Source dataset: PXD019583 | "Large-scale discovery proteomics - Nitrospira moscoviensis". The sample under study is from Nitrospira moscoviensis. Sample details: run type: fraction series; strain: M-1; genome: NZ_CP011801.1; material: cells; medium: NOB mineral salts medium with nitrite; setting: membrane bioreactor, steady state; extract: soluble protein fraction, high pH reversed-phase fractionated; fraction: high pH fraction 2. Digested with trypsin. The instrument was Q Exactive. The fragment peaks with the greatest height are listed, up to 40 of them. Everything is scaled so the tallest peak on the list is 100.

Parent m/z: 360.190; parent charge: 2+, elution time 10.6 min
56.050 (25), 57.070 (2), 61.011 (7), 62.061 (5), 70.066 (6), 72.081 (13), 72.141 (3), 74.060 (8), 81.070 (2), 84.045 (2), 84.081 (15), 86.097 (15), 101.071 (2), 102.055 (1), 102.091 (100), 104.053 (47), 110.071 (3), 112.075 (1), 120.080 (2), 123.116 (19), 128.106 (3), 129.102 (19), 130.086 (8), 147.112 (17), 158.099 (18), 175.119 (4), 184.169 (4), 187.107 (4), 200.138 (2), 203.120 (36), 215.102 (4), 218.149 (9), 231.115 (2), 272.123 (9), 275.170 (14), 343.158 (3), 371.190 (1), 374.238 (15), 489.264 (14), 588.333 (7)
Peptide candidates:
- MVDVGAK, probability 0.99
PTMs: none | Calculated mass: 718.3684 Da | Matched intensity: 49% | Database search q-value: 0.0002 | Source protein: Cyclic pyranopterin monophosphate synthase (moaC, A0A0K2GAF4) | Residues: 15-21 | Taxon: Nitrospira moscoviensis | Neutral mass: 718.365 Da | Residues whose order the peaks leave open: none
Ion assignments: 147.112 y1+ | 218.149 y2+ | 275.170 y3+ | 374.238 y4+ | 489.264 y5+ | 588.333 y6+ | 231.115 b2+ | 129.102 y1-H2O+ | 130.086 y1-NH3+ | 200.138 y2-H2O+ | 203.120 a2+ | 272.123 int. DVG | 343.158 int. DVGA | 371.190 int. VDVG | 72.081 imm(V) | 84.081 imm(K-NH3) | 104.053 imm(M)